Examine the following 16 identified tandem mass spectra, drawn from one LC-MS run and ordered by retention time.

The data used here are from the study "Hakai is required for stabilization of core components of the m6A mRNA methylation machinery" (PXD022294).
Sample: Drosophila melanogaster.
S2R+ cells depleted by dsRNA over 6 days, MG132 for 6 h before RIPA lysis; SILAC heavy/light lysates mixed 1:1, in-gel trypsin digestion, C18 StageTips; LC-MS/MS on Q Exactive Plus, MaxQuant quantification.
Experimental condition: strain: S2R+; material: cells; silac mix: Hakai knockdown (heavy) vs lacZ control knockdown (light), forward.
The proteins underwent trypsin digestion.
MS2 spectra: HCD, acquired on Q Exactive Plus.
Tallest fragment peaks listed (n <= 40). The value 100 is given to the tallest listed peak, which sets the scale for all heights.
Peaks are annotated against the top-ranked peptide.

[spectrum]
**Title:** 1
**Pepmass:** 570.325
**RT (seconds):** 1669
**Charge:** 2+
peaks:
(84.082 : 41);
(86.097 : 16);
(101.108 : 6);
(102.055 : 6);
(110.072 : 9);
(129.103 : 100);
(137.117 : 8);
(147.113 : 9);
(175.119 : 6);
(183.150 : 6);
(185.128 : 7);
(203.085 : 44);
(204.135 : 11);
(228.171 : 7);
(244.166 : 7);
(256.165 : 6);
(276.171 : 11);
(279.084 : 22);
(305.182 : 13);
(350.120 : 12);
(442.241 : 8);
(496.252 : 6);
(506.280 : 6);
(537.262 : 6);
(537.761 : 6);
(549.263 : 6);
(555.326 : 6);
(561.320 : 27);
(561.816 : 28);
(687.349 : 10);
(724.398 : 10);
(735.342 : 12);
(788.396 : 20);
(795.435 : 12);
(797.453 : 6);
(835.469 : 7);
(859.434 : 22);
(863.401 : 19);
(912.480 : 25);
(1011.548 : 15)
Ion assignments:
  147.113 y1 +K
  204.135 y2 +G
  305.182 y3 +T
  442.241 y4 +H
  555.326 y5 +L
  797.453 y7 +EL
  912.480 y8 +D
  1011.548 y9 +V
  506.280 y9++
  228.171 b2 +KV
  835.469 b7
  129.103 y1-H2O
  101.108 a1
  561.320 precursor-H2O++
  561.816 precursor-NH3++
  84.082 immonium K-NH3
  86.097 immonium L/I
  102.055 immonium E
  110.072 immonium H
ID: KVDELLHTGK
Confidence: 0.99
Cleavages seen: 8 of 9
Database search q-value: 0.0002
Precursor neutral mass: 1138.635 Da

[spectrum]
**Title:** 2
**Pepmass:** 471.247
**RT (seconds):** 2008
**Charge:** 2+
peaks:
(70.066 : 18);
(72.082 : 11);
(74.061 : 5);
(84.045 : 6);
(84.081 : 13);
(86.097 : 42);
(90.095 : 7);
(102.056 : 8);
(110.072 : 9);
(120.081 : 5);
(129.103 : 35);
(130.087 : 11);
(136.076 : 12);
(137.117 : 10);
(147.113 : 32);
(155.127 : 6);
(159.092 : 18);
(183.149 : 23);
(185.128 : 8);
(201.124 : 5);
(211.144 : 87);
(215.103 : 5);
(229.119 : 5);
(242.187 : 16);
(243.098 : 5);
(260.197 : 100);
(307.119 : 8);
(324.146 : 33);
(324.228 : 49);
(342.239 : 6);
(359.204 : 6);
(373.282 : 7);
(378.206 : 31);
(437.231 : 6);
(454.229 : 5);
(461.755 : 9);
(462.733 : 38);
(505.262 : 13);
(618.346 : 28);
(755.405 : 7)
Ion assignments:
  147.113 y1 +K
  505.262 y5
  618.346 y6 +L
  755.405 y7 +H
  378.206 y7++
  324.146 b2 +WH
  437.231 b3 +L
  129.103 y1-H2O
  130.087 y1-NH3
  462.733 precursor-NH3++
  74.061 immonium T
  84.045 immonium E-H2O
  84.081 immonium K-NH3
  86.097 immonium L/I
  102.056 immonium E
  110.072 immonium H
  159.092 immonium W
ID: WHLGTAEK
Confidence: 0.99
Cleavages seen: 4 of 7
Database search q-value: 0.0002
Precursor neutral mass: 940.479 Da

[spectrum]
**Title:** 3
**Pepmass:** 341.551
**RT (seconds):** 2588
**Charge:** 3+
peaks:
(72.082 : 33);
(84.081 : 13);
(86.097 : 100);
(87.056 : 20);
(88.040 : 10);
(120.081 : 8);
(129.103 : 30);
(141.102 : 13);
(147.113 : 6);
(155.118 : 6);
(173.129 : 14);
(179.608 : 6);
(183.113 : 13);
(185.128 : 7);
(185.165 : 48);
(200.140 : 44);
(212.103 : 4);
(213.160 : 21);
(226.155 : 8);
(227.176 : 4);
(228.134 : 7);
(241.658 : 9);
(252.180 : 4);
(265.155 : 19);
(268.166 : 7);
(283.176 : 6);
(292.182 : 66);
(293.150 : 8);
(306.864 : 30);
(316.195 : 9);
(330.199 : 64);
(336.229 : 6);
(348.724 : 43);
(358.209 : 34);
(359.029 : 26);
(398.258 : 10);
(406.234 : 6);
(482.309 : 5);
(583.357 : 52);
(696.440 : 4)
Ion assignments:
  147.113 y1 +K
  358.209 y3 +PN
  179.608 y3++
  583.357 y5 +PK
  292.182 y5++
  696.440 y6 +I
  348.724 y6++
  398.258 y7++ +V
  228.134 b2 +NL
  129.103 y1-H2O
  87.056 a1
  200.140 a2
  185.165 int(LV-CO)
  212.103 int(PN)
  213.160 int(LV)
  226.155 int(PK)
  72.082 immonium V
  84.081 immonium K-NH3
  86.097 immonium L/I
ID: NLVIPKPNK
Confidence: 0.99
Cleavages seen: 5 of 8
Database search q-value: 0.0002
Precursor neutral mass: 1021.631 Da

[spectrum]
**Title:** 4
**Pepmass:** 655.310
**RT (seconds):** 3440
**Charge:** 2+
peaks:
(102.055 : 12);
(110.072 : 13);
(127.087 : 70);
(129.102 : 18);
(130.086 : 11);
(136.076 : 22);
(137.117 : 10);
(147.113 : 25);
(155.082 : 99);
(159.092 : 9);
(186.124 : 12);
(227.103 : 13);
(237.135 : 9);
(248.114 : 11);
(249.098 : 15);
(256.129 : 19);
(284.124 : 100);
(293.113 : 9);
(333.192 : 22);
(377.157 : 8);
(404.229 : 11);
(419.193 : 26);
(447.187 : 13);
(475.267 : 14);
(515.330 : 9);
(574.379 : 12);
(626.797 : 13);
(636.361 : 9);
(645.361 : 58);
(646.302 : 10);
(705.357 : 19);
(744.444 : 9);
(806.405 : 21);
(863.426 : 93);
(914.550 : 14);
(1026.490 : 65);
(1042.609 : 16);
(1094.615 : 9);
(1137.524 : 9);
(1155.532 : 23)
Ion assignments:
  147.113 y1 +K
  333.192 y2 +W
  404.229 y3 +A
  475.267 y4 +A
  705.357 y6 +TE
  806.405 y7 +T
  863.426 y8 +G
  1026.490 y9 +Y
  1155.532 y10 +E
  626.797 y11++ +P
  155.082 b2 +GP
  284.124 b3 +E
  447.187 b4 +Y
  129.102 y1-H2O
  130.086 y1-NH3
  1137.524 y10-H2O
  127.087 a2
  256.129 a3
  419.193 a4
  646.302 precursor-H2O++
  227.103 int(PE)
  293.113 int(EY)
  102.055 immonium E
  136.076 immonium Y
  159.092 immonium W
ID: GPEYGTTEAAWK
Confidence: 0.99
Cleavages seen: 10 of 11
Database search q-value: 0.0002
Precursor neutral mass: 1308.605 Da

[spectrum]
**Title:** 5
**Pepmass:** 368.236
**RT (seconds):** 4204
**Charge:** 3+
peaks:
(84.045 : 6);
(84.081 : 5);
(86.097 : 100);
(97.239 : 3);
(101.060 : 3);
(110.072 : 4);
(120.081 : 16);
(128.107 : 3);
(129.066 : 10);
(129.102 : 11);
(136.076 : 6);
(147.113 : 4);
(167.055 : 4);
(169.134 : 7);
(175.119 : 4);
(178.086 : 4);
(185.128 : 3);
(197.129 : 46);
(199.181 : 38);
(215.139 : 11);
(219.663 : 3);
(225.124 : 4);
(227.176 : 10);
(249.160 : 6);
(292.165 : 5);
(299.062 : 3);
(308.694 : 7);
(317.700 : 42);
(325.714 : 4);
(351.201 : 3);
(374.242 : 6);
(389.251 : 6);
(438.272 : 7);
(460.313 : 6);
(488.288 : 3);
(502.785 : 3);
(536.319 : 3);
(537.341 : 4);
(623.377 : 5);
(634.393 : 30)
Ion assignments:
  147.113 y1 +K
  438.272 y3 +YK
  537.341 y4 +V
  634.393 y5 +P
  317.700 y5++
  374.242 y6++ +I
  129.102 y1-H2O
  225.124 b2-H2O
  215.139 a2
  169.134 int(PV-CO)
  197.129 int(PV)
  199.181 int(IL-CO)
  227.176 int(IL)
  292.165 int(YK)
  488.288 int(PVYK)
  84.045 immonium E-H2O
  84.081 immonium K-NH3
  86.097 immonium L/I
  136.076 immonium Y
ID: EILIPVYKK
Confidence: 0.98
Cleavages seen: 5 of 8
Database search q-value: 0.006
Precursor neutral mass: 1101.686 Da

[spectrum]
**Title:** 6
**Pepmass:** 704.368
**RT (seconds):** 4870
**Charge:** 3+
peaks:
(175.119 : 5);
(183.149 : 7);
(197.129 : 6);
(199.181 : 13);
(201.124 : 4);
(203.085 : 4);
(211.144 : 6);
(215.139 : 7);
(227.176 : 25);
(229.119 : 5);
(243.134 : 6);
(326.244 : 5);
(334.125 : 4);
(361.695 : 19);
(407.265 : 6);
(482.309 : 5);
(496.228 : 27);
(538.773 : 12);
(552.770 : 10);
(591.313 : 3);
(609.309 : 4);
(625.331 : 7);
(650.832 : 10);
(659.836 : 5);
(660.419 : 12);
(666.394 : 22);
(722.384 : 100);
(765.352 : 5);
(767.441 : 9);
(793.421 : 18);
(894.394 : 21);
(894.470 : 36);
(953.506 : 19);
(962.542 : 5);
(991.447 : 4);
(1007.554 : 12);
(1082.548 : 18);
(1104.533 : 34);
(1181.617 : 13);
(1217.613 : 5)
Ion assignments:
  175.119 y1 +R
  625.331 y5
  722.384 y6 +P
  361.695 y6++
  793.421 y7 +A
  894.470 y8 +T
  1007.554 y9 +I
  243.134 b2 +LE
  765.352 b7
  894.394 b8 +E
  991.447 b9 +P
  496.228 b9++
  1104.533 b10 +I
  552.770 b10++
  1217.613 b11 +I
  609.309 b11++
  659.836 b12++ +T
  650.832 b12-H2O++
  215.139 a2
  183.149 int(PI-CO)
  199.181 int(II-CO)
  201.124 int(VT)
  211.144 int(PI)
  227.176 int(II)
ID: LEQEHGAEPIITAPSVTYR
Confidence: 0.99
Cleavages seen: 10 of 18
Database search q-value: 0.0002
Precursor neutral mass: 2110.082 Da

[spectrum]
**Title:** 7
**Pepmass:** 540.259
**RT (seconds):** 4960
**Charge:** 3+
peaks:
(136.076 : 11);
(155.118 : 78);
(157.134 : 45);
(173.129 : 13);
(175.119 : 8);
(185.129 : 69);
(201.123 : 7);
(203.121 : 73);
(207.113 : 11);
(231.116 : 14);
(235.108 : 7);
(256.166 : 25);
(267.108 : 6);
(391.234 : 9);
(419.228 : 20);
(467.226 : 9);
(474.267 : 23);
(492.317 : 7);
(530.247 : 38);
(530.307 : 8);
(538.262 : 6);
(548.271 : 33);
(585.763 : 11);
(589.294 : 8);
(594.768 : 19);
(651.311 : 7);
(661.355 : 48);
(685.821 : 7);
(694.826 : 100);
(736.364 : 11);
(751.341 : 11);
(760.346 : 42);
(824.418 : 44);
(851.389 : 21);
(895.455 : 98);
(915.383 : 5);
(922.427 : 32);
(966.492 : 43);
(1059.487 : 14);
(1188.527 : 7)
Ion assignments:
  175.119 y1 +R
  474.267 y4 +GIE
  589.294 y5 +D
  736.364 y6 +F
  851.389 y7 +D
  922.427 y8 +A
  1059.487 y9 +H
  530.247 y9++
  1188.527 y10 +E
  594.768 y10++
  651.311 y11++ +I
  694.826 y12++ +S
  760.346 y13++ +M
  231.116 b2 +VM
  585.763 y10-H2O++
  685.821 y12-H2O++
  751.341 y13-H2O++
  203.121 a2
  173.129 int(SI-CO)
  201.123 int(SI)
  267.108 int(EH)
  467.226 int(SIEH)
ID: VMSIEHADFDGIER
Confidence: 0.99
Cleavages seen: 11 of 13
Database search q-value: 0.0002
Precursor neutral mass: 1617.755 Da

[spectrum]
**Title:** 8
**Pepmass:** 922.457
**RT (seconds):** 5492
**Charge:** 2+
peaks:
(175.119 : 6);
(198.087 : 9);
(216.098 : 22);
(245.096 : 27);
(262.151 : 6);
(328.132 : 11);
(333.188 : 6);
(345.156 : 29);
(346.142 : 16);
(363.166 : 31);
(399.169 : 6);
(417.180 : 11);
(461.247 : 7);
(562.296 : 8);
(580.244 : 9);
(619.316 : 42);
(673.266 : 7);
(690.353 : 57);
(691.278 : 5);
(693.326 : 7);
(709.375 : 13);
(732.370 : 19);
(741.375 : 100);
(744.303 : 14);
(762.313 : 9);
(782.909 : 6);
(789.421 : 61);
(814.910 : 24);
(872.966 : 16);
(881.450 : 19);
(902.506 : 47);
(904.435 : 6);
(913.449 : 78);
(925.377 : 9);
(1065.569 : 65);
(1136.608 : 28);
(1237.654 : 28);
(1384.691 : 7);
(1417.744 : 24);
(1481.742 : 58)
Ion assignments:
  175.119 y1 +R
  262.151 y2 +S
  333.188 y3 +A
  461.247 y4 +Q
  562.296 y5 +T
  619.316 y6 +G
  690.353 y7 +A
  789.421 y8 +V
  902.506 y9 +I
  1065.569 y10 +Y
  1136.608 y11 +A
  1237.654 y12 +T
  1384.691 y13 +M(ox)
  1481.742 y14 +P
  741.375 y14++
  814.910 y15++ +F
  216.098 b2 +QS
  363.166 b3 +F
  1417.744 y14-CH4SO
  709.375 y14-CH4SO++
  732.370 y14-H2O++
  782.909 y15-CH4SO++
  198.087 b2-H2O
  345.156 b3-H2O
  346.142 b3-NH3
  691.278 b6-NH3
  762.313 b7-NH3
  925.377 b8-NH3
  913.449 precursor-H2O++
  245.096 int(PM(ox))
  417.180 int(PM(ox)TA)
  580.244 int(PM(ox)TAY)
  693.326 int(PM(ox)TAYI)
ID: QSFPM(ox)TAYIVAGTQASR
Confidence: 0.99
Cleavages seen: 15 of 16
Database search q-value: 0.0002
Precursor neutral mass: 1842.899 Da

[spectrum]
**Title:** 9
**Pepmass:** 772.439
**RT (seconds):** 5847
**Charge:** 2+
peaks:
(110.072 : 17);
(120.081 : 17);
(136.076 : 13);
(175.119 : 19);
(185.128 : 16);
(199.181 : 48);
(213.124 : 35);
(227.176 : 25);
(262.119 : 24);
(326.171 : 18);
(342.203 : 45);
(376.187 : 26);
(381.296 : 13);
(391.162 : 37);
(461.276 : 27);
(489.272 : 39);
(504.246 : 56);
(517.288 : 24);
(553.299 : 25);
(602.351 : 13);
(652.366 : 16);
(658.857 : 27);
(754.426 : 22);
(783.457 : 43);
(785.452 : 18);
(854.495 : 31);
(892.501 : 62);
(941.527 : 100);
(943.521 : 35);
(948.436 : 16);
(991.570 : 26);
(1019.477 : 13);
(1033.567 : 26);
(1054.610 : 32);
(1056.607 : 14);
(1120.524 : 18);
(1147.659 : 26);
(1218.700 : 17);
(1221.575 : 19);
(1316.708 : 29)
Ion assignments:
  175.119 y1 +R
  892.501 y8
  991.570 y9 +V
  1147.659 y11 +GV
  1218.700 y12 +A
  326.171 b3 +DPI
  553.299 b6 +AGV
  652.366 b7 +V
ID: DPIAGVVPLQPAPNR
Confidence: 0.90
Cleavages seen: 5 of 14
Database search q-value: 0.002
Precursor neutral mass: 1542.863 Da

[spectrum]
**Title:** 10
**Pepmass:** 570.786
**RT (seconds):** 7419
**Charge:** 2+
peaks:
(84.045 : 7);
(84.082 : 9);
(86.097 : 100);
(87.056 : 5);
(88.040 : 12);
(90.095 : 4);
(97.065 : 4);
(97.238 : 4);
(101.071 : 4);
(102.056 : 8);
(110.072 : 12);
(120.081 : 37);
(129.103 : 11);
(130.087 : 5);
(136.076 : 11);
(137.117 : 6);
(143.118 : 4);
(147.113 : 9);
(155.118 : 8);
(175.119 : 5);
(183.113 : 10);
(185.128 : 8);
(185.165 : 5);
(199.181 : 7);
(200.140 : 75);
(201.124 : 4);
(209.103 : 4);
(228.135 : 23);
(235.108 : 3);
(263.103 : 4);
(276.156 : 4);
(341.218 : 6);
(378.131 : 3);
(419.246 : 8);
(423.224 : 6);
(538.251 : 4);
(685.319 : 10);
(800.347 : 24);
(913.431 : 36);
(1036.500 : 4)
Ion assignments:
  147.113 y1 +K
  276.156 y2 +E
  423.224 y3 +F
  538.251 y4 +D
  685.319 y5 +F
  800.347 y6 +D
  913.431 y7 +L
  228.135 b2 +NL
  341.218 b3 +L
  129.103 y1-H2O
  130.087 y1-NH3
  87.056 a1
  200.140 a2
  235.108 int(DF-CO)
  263.103 int(DF)
  378.131 int(DFD)
  84.045 immonium E-H2O
  84.082 immonium K-NH3
  86.097 immonium L/I
  88.040 immonium D
  102.056 immonium E
  120.081 immonium F
ID: NLLDFDFEK
Confidence: 0.99
Cleavages seen: 7 of 8
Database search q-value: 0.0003
Precursor neutral mass: 1139.557 Da

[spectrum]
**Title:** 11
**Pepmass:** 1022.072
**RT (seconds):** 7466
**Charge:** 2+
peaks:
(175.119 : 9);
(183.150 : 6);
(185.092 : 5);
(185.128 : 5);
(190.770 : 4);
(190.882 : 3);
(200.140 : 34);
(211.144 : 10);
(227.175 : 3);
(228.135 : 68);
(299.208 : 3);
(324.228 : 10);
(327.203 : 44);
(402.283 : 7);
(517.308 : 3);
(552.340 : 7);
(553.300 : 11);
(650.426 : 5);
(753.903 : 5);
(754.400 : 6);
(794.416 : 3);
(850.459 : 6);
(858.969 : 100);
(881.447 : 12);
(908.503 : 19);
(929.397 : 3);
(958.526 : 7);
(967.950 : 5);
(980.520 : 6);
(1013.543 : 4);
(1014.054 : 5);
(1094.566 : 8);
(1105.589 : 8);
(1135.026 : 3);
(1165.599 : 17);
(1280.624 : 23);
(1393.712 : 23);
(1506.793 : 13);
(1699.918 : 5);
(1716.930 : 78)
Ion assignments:
  175.119 y1 +R
  402.283 y3 +KV
  517.308 y4 +D
  794.416 y6 +NY
  881.447 y7 +S
  980.520 y8 +V
  1094.566 y9 +N
  1165.599 y10 +A
  1280.624 y11 +D
  1393.712 y12 +L
  1506.793 y13 +L
  753.903 y13++
  1716.930 y15 +PI
  858.969 y15++
  908.503 y16++ +V
  228.135 b2 +NI
  327.203 b3 +V
  650.426 b6 +PIL
  1699.918 y15-NH3
  850.459 y15-NH3++
  200.140 a2
  299.208 a3
  183.150 int(PI-CO)
  211.144 int(PI)
  227.175 int(IL)
  324.228 int(PIL)
  552.340 int(PILLD)
  754.400 y13++ iso1
ID: NIVPILLDANVSNYDKVR
Confidence: 0.99
Cleavages seen: 13 of 17
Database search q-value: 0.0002
Precursor neutral mass: 2042.129 Da

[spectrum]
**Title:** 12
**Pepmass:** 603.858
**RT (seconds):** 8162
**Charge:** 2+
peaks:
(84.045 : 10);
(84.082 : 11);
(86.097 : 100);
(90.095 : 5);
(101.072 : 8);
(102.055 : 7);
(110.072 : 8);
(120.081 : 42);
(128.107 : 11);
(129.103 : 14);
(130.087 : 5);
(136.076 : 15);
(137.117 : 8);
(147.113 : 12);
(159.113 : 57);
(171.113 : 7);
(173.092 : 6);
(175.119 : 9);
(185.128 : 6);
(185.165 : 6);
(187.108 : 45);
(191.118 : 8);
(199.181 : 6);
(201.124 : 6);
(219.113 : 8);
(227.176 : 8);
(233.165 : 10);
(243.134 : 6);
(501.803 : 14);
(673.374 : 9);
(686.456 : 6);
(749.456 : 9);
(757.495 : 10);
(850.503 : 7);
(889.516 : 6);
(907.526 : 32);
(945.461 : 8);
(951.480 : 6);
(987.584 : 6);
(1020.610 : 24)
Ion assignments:
  147.113 y1 +K
  749.456 y6
  850.503 y7 +T
  907.526 y8 +G
  1020.610 y9 +L
  187.108 b2 +SV
  129.103 y1-H2O
  130.087 y1-NH3
  889.516 y8-H2O
  501.803 y9-H2O++
  159.113 a2
  171.113 int(LG)
  199.181 int(LL-CO)
  227.176 int(LL)
  84.045 immonium Q-NH3
  84.082 immonium K-NH3
  86.097 immonium L/I
  101.072 immonium Q
  120.081 immonium F
ID: SVLGTFQTLLK
Confidence: 0.99
Cleavages seen: 5 of 10
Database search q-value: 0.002
Precursor neutral mass: 1205.701 Da

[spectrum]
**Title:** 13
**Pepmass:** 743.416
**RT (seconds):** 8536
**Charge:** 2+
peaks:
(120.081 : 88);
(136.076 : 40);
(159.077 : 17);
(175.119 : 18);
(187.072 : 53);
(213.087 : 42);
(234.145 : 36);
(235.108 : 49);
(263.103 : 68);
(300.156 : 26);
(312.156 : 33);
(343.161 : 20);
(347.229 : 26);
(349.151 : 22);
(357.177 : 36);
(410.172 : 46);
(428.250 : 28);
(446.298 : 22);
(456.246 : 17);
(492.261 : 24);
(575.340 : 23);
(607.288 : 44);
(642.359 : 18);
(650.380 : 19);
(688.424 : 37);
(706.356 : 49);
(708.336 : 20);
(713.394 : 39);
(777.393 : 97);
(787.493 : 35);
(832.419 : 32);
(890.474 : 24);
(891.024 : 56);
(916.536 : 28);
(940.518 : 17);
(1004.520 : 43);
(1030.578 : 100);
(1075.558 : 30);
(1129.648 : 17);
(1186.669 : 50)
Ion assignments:
  234.145 y2 +SK
  347.229 y3 +I
  446.298 y4 +V
  575.340 y5 +E
  688.424 y6 +L
  787.493 y7 +V
  916.536 y8 +E
  1030.578 y9 +N
  1129.648 y10 +V
  1186.669 y11 +G
  650.380 y12++ +L
  187.072 b2 +GE
  300.156 b3 +L
  357.177 b4 +G
  456.246 b5 +V
  159.077 a2
  428.250 a5
  343.161 int(VNE)
ID: GELGVNEVLEVISK
Confidence: 0.99
Cleavages seen: 11 of 13
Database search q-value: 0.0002
Precursor neutral mass: 1484.817 Da
Probable co-eluting peptide: DFFANLAVDAVM(ox)R/2 at m/z 742.87, with y1 175.119, b2 263.103, b3 410.172, y4 492.261, y5 607.288, y6 706.356, b6 708.336, y7 777.393, y8 890.474, y9 1004.520, y10 1075.558

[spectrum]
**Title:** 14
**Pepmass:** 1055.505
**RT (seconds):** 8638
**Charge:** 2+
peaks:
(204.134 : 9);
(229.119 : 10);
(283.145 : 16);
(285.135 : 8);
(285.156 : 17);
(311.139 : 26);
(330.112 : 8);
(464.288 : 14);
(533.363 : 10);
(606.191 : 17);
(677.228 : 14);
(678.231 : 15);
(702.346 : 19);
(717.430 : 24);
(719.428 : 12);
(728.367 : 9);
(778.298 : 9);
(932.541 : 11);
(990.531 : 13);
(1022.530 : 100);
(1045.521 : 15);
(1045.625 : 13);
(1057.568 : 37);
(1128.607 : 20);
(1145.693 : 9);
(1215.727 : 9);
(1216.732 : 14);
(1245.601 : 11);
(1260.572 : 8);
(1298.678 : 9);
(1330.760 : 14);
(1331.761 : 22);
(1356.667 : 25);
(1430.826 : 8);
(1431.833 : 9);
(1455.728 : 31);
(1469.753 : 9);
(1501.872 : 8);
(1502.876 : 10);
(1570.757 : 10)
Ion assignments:
  204.134 y2 +GK
  464.288 y4 +FI
  717.430 y7 +PGV
  1057.568 y10 +PNE
  1128.607 y11 +A
  1356.667 y12 +C(nem)
  1469.753 y13 +L
  285.156 b3 +NGL
ID: NGLC(nem)QLC(nem)APNEPGVFIGK
Confidence: 0.90
Cleavages seen: 8 of 17
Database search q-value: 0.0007
Precursor neutral mass: 2108.995 Da

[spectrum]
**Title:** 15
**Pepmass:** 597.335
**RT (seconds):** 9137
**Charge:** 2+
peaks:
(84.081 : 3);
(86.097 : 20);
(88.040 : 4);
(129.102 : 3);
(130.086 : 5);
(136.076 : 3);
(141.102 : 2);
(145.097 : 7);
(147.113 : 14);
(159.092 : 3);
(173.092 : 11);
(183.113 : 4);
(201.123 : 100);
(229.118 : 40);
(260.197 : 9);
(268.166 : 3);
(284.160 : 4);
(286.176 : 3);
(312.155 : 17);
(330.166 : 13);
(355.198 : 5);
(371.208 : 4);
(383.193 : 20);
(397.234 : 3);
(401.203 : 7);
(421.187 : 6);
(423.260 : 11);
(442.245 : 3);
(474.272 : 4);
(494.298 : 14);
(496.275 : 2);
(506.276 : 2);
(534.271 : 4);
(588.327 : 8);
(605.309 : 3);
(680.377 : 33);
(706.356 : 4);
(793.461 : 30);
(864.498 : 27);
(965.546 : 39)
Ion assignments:
  147.113 y1 +K
  260.197 y2 +I
  423.260 y3 +Y
  494.298 y4 +A
  680.377 y5 +W
  793.461 y6 +L
  397.234 y6++
  864.498 y7 +A
  965.546 y8 +T
  229.118 b2 +DL
  330.166 b3 +T
  401.203 b4 +A
  129.102 y1-H2O
  130.086 y1-NH3
  474.272 y8-H2O++
  312.155 b3-H2O
  383.193 b4-H2O
  496.275 b5-H2O
  88.040 a1
  201.123 a2
  588.327 precursor-H2O++
  145.097 int(TA-CO)
  173.092 int(TA)
  268.166 int(LTA-H2O)
  286.176 int(LTA)
  371.208 int(ALW)
  421.187 int(WAY)
  442.245 int(ALWA)
  534.271 int(LWAY)
  84.081 immonium K-NH3
  86.097 immonium L/I
  136.076 immonium Y
  159.092 immonium W
ID: DLTALWAYIK
Confidence: 0.99
Cleavages seen: 8 of 9
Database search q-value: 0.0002
Precursor neutral mass: 1192.655 Da

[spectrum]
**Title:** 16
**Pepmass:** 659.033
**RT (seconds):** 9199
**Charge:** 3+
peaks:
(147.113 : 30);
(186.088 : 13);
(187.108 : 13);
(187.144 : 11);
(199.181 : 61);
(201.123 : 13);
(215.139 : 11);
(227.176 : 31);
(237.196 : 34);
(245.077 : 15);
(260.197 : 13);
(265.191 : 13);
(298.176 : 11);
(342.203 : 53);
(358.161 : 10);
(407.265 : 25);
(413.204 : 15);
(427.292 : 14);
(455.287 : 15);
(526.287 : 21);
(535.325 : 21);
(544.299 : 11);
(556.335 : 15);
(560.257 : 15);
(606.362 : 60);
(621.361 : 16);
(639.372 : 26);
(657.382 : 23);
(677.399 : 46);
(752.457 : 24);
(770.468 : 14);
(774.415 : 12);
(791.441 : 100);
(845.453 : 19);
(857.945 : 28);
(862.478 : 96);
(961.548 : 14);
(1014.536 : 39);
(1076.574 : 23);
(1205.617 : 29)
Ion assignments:
  147.113 y1 +K
  260.197 y2 +I
  407.265 y3 +F
  535.325 y4 +Q
  606.362 y5 +A
  677.399 y6 +A
  791.441 y7 +N
  862.478 y8 +A
  961.548 y9 +V
  1076.574 y10 +D
  1205.617 y11 +E
  227.176 b2 +LL
  342.203 b3 +D
  455.287 b4 +I
  556.335 b5 +T
  657.382 b6 +T
  770.468 b7 +I
  1014.536 b9 +ED
  774.415 y7-NH3
  845.453 y8-NH3
  639.372 b6-H2O
  752.457 b7-H2O
  199.181 a2
  427.292 a4
  186.088 int(AN)
  187.144 int(IT-CO)
  215.139 int(IT)
  245.077 int(ED)
  358.161 int(IED)
ID: LLDITTIEDVANAAQFIK
Confidence: 0.99
Cleavages seen: 16 of 17
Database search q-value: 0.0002
Precursor neutral mass: 1974.077 Da